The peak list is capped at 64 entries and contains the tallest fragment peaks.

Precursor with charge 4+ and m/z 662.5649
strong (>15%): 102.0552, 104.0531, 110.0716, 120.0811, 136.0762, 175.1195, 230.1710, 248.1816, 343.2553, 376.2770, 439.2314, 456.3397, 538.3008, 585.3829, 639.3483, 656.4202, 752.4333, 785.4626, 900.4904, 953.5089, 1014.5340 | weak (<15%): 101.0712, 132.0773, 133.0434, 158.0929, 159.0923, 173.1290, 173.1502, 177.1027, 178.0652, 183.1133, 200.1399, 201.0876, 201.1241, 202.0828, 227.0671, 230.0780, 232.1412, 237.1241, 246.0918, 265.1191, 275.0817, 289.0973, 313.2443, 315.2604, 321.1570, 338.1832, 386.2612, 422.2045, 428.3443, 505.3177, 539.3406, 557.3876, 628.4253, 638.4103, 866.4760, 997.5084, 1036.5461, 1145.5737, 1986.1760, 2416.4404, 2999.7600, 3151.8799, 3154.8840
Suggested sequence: [+229.1629]-LIEAEDNMNC[+57.0215]QM[+15.9949]SNITVTYR [0.95]
Elemental formula: C106[13C]4H180N29[15N]O39S3
Calculated mass: 2646.2291 Da
Intensity explained: 80%
From protein: Small nuclear ribonucleoprotein Sm D3 (SNRPD3, P62318)
Residues: 32-51
Precursor neutral mass: 2646.230 Da
Order not shown by the fragments: N9-M12
Assigned peaks:
| m/z | ion |
|---|---|
| 101.0712 | immonium Q |
| 102.0552 | immonium E |
| 104.0531 | immonium M |
| 133.0434 | immonium C(cam) |
| 136.0762 | immonium Y |
| 158.0929 | y1-NH3 |
| 173.1290 | int. TV-CO |
| 175.1195 | y1 |
| 183.1133 | int. TV-H2O |
| 201.0876 | int. EA |
| 201.1241 | int. TV |
| 202.0828 | int. SN |
| 230.0780 | int. DN |
| 230.1710 | tag ion |
| 237.1241 | int. TY-CO |
| 246.0918 | int. NM |
| 265.1191 | int. TY |
| 275.0817 | int. NC[+57.0215] |
| 289.0973 | int. C[+57.0215]Q |
| 315.2604 | a1 |
| 321.1570 | y2-NH3 |
| 338.1832 | y2 |
| 343.2553 | b1 |
| 422.2045 | y3-NH3 |
| 428.3443 | a2 |
| 439.2314 | y3 |
| 456.3397 | b2 |
| 538.3008 | y4 |
| 557.3876 | a3 |
| 585.3829 | b3 |
| 628.4253 | a4 |
| 638.4103 | b4-H2O |
| 639.3483 | y5 |
| 656.4202 | b4 |
| 752.4333 | y6 |
| 785.4626 | b5 |
| 866.4760 | y7 |
| 900.4904 | b6 |
| 953.5089 | y8 |
| 997.5084 | b7-NH3 |
| 1014.5340 | b7 |
| 1036.5461 | y9-CH4SO |
| 1145.5737 | b8 |

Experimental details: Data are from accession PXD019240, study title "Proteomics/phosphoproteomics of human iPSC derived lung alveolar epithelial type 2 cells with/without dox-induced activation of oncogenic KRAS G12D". The sample was prepared from Homo sapiens. Experimental condition: strain: iPSC line with NKX2-1 GFP and SFTPC tdTomato reporters; material: iPSC-derived alveolar epithelial type 2 cells; genotype: doxycycline-inducible KRAS G12D in AAVS1; extract: whole proteome; tmt mix: doxycycline vs vehicle. Protein digestion was performed with trypsin. What were the spectra measured on? Q Exactive HF-X. These are deconvoluted peaks, so an ion of higher charge, the precursor included, can appear at its 1+ m/z.